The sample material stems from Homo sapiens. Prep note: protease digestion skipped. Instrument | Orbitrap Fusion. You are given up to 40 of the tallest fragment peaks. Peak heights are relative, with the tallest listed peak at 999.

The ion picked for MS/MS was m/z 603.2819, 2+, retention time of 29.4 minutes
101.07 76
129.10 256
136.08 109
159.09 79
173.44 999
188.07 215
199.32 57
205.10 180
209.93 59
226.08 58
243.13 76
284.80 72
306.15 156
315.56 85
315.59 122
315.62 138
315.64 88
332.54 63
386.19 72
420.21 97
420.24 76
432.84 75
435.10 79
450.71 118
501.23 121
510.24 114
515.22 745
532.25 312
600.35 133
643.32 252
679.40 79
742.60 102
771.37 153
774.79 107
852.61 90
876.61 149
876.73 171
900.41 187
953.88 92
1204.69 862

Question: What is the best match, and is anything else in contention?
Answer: RENDKQETW
How sure: very strong, 99%

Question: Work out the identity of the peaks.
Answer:
101.07,imm. Q
159.09,imm. W
205.10,y1+
306.15,y2+
386.19,b6++
450.71,b7++
501.23,b8++
515.22,b4+
643.32,b5+
771.37,b6+
900.41,b7+

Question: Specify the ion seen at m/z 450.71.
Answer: The m/z 450.71 peak is b7++, meaning the first 7 residues (RENDKQE), charge 2+.

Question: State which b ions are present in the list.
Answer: b4, b5, b6, b7 and b8.

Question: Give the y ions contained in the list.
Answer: y1 and y2.

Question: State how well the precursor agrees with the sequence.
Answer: The mass error is +1.6 ppm, as the calculated m/z is 603.2809.